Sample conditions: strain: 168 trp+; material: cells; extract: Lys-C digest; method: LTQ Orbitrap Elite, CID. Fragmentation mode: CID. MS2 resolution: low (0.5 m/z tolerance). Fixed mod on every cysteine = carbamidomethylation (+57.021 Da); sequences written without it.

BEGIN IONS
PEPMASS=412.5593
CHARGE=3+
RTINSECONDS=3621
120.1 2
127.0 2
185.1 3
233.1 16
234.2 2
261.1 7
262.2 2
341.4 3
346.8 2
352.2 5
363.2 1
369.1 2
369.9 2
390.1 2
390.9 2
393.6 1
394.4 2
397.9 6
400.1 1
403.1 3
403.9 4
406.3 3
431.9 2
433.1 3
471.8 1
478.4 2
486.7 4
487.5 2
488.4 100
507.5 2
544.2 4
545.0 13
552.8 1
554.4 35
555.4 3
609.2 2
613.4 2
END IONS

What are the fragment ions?
a2 (233.1), b2 (261.1), y8^2 (488.4), y9^2 (545.0)

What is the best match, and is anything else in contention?
FIIRVEDTDK
Confidence in the match: 0.99
Alternative assignments: none in contention

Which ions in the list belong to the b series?
b2.

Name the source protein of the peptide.
Glutamate--tRNA ligase (gltX, P22250), residues 39 to 48.